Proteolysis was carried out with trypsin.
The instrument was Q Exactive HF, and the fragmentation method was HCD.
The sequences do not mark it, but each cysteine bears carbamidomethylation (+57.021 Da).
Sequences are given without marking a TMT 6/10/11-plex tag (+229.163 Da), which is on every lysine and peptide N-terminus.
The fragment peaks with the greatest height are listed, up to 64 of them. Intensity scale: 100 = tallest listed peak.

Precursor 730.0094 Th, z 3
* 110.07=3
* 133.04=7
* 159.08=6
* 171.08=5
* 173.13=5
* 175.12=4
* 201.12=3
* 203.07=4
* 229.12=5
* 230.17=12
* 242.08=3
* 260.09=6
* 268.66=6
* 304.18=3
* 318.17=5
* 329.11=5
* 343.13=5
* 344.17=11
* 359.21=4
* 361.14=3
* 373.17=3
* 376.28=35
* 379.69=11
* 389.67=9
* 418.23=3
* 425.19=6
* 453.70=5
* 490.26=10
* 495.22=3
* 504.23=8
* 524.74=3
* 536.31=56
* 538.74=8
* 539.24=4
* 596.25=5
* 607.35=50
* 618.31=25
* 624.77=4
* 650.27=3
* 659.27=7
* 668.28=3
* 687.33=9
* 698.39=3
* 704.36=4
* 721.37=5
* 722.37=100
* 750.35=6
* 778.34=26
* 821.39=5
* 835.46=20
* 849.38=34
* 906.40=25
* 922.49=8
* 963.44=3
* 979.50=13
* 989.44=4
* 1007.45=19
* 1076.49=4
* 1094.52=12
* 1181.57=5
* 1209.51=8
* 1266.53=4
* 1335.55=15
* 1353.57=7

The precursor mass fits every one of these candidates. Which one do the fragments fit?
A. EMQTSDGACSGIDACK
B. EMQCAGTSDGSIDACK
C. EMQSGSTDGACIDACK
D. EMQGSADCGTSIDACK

Answer B: EMQCAGTSDGSIDACK. Count of matched b and y ions: 14 for A, 19 for B, 13 for C and 14 for D.

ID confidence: 99%
Interpreted peaks:
133.04,immonium C(cam)
159.08,internal GT
173.13,internal SI-CO
201.12,internal SI
203.07,internal SD
229.12,internal ID
230.17,tag ion
242.08,internal SDG-H2O
260.09,internal SDG
268.66,y2(2+)
304.18,y3(2+)
361.14,internal GTSD
373.17,internal DGSI
376.28,y1
418.23,y5(2+)
490.26,b2
536.31,y2
607.35,y3
618.31,b3
704.36,y4-H2O
722.37,y4
750.35,a4
778.34,b4
821.39,a5
835.46,y5
849.38,b5
906.40,b6
922.49,y6
989.44,b7-H2O
1007.45,b7
1181.57,y9
1209.51,b9
1266.53,b10
1335.55,b11-H2O
1353.57,b11